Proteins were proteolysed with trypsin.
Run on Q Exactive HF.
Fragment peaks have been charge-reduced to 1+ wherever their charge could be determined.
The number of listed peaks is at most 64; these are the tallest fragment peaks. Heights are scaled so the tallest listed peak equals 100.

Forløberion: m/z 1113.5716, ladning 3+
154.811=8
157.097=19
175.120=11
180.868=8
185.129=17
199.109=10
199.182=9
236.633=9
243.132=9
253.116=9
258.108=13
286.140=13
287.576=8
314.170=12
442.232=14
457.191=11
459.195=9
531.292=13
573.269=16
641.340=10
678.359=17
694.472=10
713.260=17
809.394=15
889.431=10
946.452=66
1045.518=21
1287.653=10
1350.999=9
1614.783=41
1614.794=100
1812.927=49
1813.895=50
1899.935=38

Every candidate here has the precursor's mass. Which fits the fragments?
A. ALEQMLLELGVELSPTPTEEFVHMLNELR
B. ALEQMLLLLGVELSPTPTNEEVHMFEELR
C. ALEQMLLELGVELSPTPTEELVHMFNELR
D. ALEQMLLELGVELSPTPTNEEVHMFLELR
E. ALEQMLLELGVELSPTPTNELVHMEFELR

Option C.

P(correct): 0.99
Assigned peaks: 175.12 [y1 +R]; 531.29 [y4 +NEL]; 678.36 [y5 +F]; 809.39 [y6 +M]; 946.45 [y7 +H]; 1045.52 [y8 +V]; 1287.65 [y10 +EL]; 1614.79 [y13 +PTE]; 1812.93 [y15 +PT]; 1899.94 [y16 +S]; 185.13 [b2 +AL]; 314.17 [b3 +E]; 442.23 [b4 +Q]; 573.27 [b5 +M]; 157.10 [internal GV]; 199.11 [internal PT]; 243.13 [internal LE]; 258.11 [internal EQ]; 286.14 [internal GVE]; 457.19 [internal PTEE]